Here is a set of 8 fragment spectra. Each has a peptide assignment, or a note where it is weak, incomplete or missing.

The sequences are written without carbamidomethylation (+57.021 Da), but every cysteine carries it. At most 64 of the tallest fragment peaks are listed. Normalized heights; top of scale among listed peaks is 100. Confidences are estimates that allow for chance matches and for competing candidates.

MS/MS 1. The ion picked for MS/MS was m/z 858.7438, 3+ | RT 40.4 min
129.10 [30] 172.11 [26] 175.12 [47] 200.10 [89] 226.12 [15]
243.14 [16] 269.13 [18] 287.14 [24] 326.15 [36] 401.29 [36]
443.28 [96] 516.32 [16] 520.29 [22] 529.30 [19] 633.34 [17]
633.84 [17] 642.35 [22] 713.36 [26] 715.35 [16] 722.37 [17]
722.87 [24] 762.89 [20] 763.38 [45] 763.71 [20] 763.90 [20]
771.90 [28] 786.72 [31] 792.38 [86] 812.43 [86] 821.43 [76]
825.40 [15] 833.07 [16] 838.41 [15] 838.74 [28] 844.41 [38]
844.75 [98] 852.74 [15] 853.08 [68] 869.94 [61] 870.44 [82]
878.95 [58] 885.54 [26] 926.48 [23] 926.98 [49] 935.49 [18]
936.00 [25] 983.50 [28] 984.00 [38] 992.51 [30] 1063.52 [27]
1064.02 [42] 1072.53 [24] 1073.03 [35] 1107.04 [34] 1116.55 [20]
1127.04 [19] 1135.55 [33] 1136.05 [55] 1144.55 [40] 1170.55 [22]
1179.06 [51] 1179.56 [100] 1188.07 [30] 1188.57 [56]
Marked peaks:
y1 +R	175.12
y3 +II	401.29
y4 +D	516.32
y7 +GRR	885.54
y7++	443.28
y9++ +GD	529.30
y11++ +PE	642.35
y12++ +C	722.37
y13++ +V	771.90
y14++ +V	821.43
y15++ +D	878.95
y16++ +I	935.49
y17++ +N	992.51
y18++ +C	1072.53
y20++ +GS	1144.55
y21++ +S	1188.07
y21+++	792.38
y22+++ +V	825.40
b2 +(+43.01)-GV	200.10
b3 +S	287.14
y9-H2O++	520.29
y11-H2O++	633.34
y11-NH3++	633.84
y12-H2O++	713.36
y13-H2O++	762.89
y13-NH3++	763.38
y14-H2O++	812.43
y15-H2O++	869.94
y15-NH3++	870.44
y16-H2O++	926.48
y16-NH3++	926.98
y17-H2O++	983.50
y17-NH3++	984.00
y18-H2O++	1063.52
y18-NH3++	1064.02
y19-H2O++	1107.04
y20-H2O++	1135.55
y20-NH3++	1136.05
y21-H2O++	1179.06
y21-NH3++	1179.56
b3-H2O	269.13
b4-H2O	326.15
a2	172.11
parent-H2O+++	852.74
parent-NH3+++	853.08
y12++ isotope	722.87
y16++ isotope	936.00
y18++ isotope	1073.03
y21++ isotope	1188.57
Match: (+43.01)-GVSGSCNIDVVCPEGDGRRDIIR (confidence 90%)
Modifications: carbamylation on the N-terminus; Chemical formula: C102H172N36O38S2; Protein match: Protease 1 (P15636); Residues: 206-228

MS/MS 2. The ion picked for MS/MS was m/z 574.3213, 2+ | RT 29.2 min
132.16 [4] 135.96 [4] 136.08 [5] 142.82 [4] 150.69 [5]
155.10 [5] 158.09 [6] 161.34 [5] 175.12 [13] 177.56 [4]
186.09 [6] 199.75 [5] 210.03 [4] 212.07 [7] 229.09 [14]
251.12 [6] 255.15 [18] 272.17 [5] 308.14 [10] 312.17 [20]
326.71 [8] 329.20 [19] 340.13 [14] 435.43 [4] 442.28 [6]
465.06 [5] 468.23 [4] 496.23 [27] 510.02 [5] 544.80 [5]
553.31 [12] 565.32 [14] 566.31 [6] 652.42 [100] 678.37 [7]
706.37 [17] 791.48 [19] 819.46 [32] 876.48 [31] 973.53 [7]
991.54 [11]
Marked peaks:
y1 +R	175.12
y2 +P	272.17
y3 +G	329.20
y4 +L	442.28
y6 +PL	652.42
y6++	326.71
b3 +GN(-17.03)G	212.07
b4 +Q	340.13
b5 +R	496.23
b7 +PL	706.37
b8 +L	819.46
b9 +G	876.48
b10 +P	973.53
y1-NH3	158.09
y2-NH3	255.15
y3-NH3	312.17
a5	468.23
a7	678.37
parent-H2O++	565.32
int GQ	186.09
Match: GN(-17.03)GQRPLLGPR (confidence 45%) or GNGQ(-17.03)RPLLGPR (confidence 30%)

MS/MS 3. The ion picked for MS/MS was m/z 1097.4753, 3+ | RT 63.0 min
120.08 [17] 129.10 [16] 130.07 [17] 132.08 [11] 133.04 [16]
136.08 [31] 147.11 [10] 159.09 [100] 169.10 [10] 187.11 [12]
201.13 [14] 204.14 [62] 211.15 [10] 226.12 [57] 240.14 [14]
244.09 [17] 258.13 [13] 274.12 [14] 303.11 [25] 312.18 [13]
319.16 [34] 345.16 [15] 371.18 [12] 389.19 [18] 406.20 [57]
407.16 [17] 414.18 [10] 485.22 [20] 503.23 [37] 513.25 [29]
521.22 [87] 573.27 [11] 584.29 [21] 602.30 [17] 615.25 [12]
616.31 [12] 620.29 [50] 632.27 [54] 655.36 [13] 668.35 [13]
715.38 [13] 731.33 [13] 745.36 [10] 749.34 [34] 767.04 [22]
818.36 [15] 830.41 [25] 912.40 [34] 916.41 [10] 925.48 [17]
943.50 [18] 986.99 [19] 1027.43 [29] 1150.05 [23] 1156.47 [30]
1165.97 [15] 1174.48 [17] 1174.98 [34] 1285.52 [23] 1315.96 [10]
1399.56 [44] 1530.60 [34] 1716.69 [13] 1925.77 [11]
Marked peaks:
y1 +K	147.11
y2 +G	204.14
y3 +N(+0.98)	319.16
y4 +S	406.20
y5 +D	521.22
y6 +V	620.29
y7 +E	749.34
y8 +Y	912.40
y9 +D	1027.43
y10 +E	1156.47
y11 +E	1285.52
y12 +N	1399.56
y13 +M	1530.60
y14 +W	1716.69
y19++	1174.48
b2 +VS	187.11
b6	602.30
b7 +L	715.38
b8 +D	830.41
b9 +L	943.50
y1-H2O	129.10
y7-H2O	731.33
y19-NH3++	1165.97
b2-H2O	169.10
b3-H2O	240.14
b5-H2O	513.25
b6-H2O	584.29
b9-H2O	925.48
int LP	211.15
int PQ	226.12
int NE	244.09
int WA	258.13
int SW	274.12
int ASW	345.16
int PQY	389.19
int YNE	407.16
int PQYN	503.23
int PQYNE	632.27
int PQYNEW	818.36
imm. Y	136.08
imm. W	159.09
y19++ isotope	1174.98
Match: VSASWALDLPQYNEWMNEEDYEVDSN(+0.98)GK (confidence 99%)
Modifications: deamidation on N26; Chemical formula: C144H204N34O53S; Protein match: SWI/SNF complex subunit SMARCC2 (LOC113499562, A0A7E5W5W6); Residues: 244-271

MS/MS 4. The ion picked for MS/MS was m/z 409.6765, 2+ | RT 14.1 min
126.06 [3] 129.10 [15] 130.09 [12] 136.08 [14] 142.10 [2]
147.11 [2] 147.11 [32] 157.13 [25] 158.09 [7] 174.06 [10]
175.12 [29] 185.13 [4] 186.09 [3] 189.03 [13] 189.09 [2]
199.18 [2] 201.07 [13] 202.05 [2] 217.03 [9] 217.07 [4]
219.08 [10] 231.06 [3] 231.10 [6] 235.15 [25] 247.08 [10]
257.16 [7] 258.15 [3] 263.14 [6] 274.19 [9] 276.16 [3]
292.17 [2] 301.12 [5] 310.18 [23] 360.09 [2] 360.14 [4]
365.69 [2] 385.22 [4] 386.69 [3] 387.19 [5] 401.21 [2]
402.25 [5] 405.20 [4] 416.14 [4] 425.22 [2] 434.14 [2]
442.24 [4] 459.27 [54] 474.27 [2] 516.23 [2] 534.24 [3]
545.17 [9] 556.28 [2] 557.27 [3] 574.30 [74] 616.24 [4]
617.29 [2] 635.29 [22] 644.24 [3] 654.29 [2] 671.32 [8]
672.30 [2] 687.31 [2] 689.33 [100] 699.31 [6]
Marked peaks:
y1 +R	175.12
y2 +V	274.19
y3 +Q	402.25
y4 +G	459.27
y5 +D	574.30
y6 +D(-18.01)	671.32
b3 +M(+15.99)D(-18.01)D	360.09
b5 +GQ	545.17
b6 +V	644.24
y1-NH3	158.09
y2-NH3	257.16
y3-NH3	385.22
y4-NH3	442.24
y5-H2O	556.28
y5-NH3	557.27
y6-NH3	654.29
a2	217.07
a6	616.24
int DGQ	301.12
Match: M(+15.99)D(-18.01)DGQVR (confidence 90%)
Modifications: oxidation on M1 and dehydration on D2; Chemical formula: C31H51N11O13S; Protein match: Single-stranded DNA-binding protein, mitochondrial (LOC113508427, A0A7E5X262); Residues: 120-126

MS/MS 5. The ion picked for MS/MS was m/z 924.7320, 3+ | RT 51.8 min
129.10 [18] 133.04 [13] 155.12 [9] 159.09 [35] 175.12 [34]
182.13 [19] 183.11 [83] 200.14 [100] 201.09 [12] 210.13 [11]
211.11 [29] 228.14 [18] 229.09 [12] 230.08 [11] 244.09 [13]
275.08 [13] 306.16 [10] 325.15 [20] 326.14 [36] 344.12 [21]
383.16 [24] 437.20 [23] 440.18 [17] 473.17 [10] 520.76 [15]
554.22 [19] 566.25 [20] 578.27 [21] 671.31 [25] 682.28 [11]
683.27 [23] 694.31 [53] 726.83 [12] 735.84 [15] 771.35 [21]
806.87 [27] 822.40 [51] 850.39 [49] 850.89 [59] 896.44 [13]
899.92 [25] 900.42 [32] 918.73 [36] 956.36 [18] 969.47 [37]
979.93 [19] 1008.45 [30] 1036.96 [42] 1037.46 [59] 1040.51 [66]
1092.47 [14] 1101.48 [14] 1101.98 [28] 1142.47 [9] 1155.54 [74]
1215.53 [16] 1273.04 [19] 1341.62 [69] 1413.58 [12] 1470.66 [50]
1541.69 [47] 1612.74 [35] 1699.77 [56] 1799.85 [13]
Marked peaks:
y1 +R	175.12
y2 +M	306.16
y3 +M	437.20
y4 +E	566.25
y5 +Q	694.31
y6 +K	822.40
y7 +F	969.47
y8 +A	1040.51
y8++	520.76
y9 +D	1155.54
y9++	578.27
y10 +W	1341.62
y10++	671.31
y11 +E	1470.66
y11++	735.84
y12 +A	1541.69
y12++	771.35
y13 +A	1612.74
y13++	806.87
y14 +S	1699.77
y14++	850.39
y15++ +V	899.92
y16++ +C	979.93
y17++ +G	1008.45
y18++ +G	1036.96
y19++ +E	1101.48
y22++ +GGN	1215.53
y23++ +N(+0.98)	1273.04
b2 +QV	228.14
y11-H2O++	726.83
y19-H2O++	1092.47
b2-H2O	210.13
b2-NH3	211.11
b3-H2O	325.15
b3-NH3	326.14
b4-NH3	383.16
b5-NH3	440.18
b6-NH3	554.22
b7-H2O	682.28
b7-NH3	683.27
b10-H2O	956.36
b12-H2O	1142.47
b15-H2O	1413.58
a2	200.14
parent-H2O+++	918.73
int AE	201.09
int GGN	229.09
int N(+0.98)GG	230.08
int NE	244.09
int GGC	275.08
int N(+0.98)GGN	344.12
imm. C(cam)	133.04
imm. W	159.09
y14++ isotope	850.89
y15++ isotope	900.42
y18++ isotope	1037.46
y19++ isotope	1101.98
Match: QVN(+0.98)GGNEGGCVSAAEWDAFKQEMMR (confidence 99%)
Modifications: deamidation on N3; Chemical formula: C114H174N34O41S3; Protein match: Protein enabled (LOC113505047, A0A7E5WRE6); Residues: 499-523

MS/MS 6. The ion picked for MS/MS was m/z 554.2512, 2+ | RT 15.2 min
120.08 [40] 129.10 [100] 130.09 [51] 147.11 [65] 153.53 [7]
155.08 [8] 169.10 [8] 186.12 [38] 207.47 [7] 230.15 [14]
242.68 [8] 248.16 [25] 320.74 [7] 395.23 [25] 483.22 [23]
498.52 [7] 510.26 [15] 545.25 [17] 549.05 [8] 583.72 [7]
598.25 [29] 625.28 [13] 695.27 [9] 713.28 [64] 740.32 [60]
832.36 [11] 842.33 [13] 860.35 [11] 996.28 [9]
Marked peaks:
y1 +K	147.11
y2 +T	248.16
y3 +F	395.23
y4 +D	510.26
y5 +D	625.28
y6 +D	740.32
b5	483.22
b6 +D	598.25
b7 +D	713.28
b8 +F	860.35
y1-H2O	129.10
y1-NH3	130.09
y2-H2O	230.15
b7-H2O	695.27
b8-H2O	842.33
a2	155.08
a8	832.36
parent-H2O++	545.25
int GK	186.12
imm. F	120.08
Match: (-18.01)-EAGKDDDFTK (confidence 75%)

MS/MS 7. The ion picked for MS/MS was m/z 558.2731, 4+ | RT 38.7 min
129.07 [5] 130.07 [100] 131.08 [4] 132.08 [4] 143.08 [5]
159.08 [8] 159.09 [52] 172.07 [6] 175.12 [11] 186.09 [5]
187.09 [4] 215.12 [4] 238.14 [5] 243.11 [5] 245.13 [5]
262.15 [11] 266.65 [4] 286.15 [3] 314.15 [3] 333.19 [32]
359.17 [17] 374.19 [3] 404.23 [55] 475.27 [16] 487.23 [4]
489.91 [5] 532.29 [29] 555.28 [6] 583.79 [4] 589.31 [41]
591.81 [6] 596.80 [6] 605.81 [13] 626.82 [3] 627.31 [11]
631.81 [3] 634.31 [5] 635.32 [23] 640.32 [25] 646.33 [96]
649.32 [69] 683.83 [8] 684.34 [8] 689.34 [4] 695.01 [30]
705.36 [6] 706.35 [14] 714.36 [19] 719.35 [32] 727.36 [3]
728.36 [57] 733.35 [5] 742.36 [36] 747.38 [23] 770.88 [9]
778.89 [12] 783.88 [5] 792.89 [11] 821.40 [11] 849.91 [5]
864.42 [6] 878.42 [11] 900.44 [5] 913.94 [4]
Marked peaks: no assignments
Match: none found

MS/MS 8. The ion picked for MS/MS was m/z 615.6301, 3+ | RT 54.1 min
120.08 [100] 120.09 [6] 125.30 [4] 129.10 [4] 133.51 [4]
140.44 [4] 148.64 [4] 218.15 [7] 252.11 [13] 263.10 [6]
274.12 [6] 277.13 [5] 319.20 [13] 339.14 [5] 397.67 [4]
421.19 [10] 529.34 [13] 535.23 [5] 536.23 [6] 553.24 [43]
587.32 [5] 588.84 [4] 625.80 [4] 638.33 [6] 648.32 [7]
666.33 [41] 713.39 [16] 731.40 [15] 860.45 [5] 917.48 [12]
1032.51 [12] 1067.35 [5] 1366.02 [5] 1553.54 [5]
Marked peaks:
y2 +AK	218.15
y3 +T	319.20
y5 +PL	529.34
y7 +D(-18.01)S	713.39
y8 +F	860.45
y9 +G	917.48
y10 +D	1032.51
b2 +HN	252.11
b3 +S	339.14
b5 +VD	553.24
b5++	277.13
b6 +I	666.33
y1-H2O	129.10
b4-NH3	421.19
b5-H2O	535.23
b6-H2O	648.32
a6	638.33
int FD	263.10
imm. F	120.08
Match: HNSVDIFDGFD(-18.01)SPLTAK (confidence 40%) or HNSVDIFDGFDS(-18.01)PLTAK (confidence 40%)

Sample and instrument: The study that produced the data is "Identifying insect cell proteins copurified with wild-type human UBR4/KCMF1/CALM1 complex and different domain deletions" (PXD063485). Organism(s): Trichoplusia ni. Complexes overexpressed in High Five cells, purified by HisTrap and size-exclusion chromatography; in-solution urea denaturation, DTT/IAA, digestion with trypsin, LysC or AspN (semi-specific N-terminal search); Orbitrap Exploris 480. The sample: strain: High Five cells; material: purified recombinant human UBR4/KCMF1/CALM1 complex with copurified insect proteins; extract: HisTrap affinity and size-exclusion purification. Digestion enzyme: trypsin. For these measurements the instrument was Orbitrap Exploris 480 and fragmentation was done by HCD.